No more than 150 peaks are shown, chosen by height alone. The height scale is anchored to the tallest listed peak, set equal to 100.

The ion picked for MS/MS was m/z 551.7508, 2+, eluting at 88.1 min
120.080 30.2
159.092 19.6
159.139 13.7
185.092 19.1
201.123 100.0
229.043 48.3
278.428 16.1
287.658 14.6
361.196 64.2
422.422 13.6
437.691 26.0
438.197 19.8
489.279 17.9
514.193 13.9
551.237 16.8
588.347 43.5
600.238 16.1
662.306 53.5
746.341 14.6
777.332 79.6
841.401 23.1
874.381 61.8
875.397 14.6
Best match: DLPDWDWR - confident, 99%
Modifications: none | Elemental formula: C51H67N13O15 | Calculated monoisotopic mass: 1101.4880 Da | Precursor mass error: -0.8 ppm | Share of listed intensity explained: 59% | Bonds covered: 4 of 7 | Source protein: Ubiquitin carboxyl-terminal hydrolase CYLD (CYLD, Q9NQC7) | Protein positions: 843-850 | Organism: Homo sapiens | Order taken from the database: D1-L2, W5-D6, W7-R8
Ions assigned: 159.09 [imm(W)], 201.12 [a2], 361.20 [y2], 437.69 [y6^2+], 438.20 [y6^2+ 13C], 514.19 [internal-PDWD], 662.31 [y4], 777.33 [y5], 874.38 [y6]

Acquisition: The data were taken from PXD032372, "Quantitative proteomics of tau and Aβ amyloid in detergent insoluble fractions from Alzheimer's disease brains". Sample from Homo sapiens. Recorded for this sample: material: frontal cortex; clinical group: Alzheimer's disease. Enzyme used for proteolysis: trypsin. Instrument and fragmentation method: Orbitrap Eclipse, HCD.